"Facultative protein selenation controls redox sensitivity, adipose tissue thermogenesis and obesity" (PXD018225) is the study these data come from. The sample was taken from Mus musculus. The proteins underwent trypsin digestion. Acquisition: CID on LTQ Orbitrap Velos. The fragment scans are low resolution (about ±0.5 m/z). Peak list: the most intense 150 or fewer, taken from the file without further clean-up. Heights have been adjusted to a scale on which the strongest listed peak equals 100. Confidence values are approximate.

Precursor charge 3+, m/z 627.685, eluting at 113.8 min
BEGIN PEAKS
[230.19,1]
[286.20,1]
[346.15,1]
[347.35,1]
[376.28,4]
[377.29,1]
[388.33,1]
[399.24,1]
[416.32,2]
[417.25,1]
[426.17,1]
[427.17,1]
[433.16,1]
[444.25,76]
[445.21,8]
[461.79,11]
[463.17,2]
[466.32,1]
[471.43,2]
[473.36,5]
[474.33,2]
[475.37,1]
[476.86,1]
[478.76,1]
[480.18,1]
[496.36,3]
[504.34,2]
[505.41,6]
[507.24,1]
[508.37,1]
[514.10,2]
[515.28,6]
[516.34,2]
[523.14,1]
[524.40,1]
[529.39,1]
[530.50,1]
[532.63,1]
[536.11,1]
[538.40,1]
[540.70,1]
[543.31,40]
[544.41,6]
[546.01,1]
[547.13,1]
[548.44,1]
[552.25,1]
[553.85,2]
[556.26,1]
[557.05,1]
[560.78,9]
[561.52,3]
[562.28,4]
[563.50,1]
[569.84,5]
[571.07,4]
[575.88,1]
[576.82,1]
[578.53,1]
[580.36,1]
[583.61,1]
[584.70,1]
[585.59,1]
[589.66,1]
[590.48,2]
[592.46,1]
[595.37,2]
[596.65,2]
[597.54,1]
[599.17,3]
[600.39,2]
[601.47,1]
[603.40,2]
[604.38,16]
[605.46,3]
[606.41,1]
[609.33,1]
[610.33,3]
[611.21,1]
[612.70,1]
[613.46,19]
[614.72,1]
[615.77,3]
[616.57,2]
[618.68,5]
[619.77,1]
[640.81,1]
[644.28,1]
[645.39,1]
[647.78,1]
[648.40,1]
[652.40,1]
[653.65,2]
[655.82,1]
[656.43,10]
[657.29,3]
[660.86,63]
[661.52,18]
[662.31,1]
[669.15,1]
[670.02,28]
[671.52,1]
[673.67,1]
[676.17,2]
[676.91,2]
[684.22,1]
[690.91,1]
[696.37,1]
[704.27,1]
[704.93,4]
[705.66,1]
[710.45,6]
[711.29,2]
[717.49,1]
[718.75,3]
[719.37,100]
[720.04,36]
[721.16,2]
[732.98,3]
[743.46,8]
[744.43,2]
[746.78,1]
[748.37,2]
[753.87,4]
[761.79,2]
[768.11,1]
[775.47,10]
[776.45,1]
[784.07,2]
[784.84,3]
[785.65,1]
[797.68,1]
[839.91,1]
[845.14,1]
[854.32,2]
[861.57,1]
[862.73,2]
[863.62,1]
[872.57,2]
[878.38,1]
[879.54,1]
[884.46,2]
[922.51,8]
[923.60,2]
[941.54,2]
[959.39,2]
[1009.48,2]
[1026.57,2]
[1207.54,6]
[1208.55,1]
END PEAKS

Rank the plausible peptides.
[+229.1629]-DAVLFFSESLVPTAR (0.99)

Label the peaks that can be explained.
444.25 -> y(4), 543.31 -> y(5), 656.43 -> y(6), 743.46 -> y(7), 872.57 -> y(8), 553.85 -> y(10)(2+), 416.32 -> b(2), 515.28 -> b(3), 775.47 -> b(5), 922.51 -> b(6), 461.79 -> b(6)(2+), 505.41 -> b(7)(2+), 569.84 -> b(8)(2+), 613.46 -> b(9)(2+), 670.02 -> b(10)(2+), 719.37 -> b(11)(2+), 610.33 -> b(4)-H2O, 496.36 -> b(7)-H2O(2+), 560.78 -> b(8)-H2O(2+), 604.38 -> b(9)-H2O(2+), 660.86 -> b(10)-H2O(2+), 710.45 -> b(11)-H2O(2+), 445.21 -> y(4) 13C, 516.34 -> b(3) 13C, 544.41 -> y(5) 13C, 611.21 -> b(4)-H2O 13C, 657.29 -> y(6) 13C, 744.43 -> y(7) 13C, 776.45 -> b(5) 13C, 923.60 -> b(6) 13C

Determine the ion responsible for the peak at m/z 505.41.
Assignment for m/z 505.41: b(7)(2+), i.e. the first 7 residues (DAVLFFS), charge 2+.

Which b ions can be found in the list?
b2, b3, b5, b6, b7, b8, b9, b10 and b11.

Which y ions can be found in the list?
y4, y5, y6, y7, y8 and y10.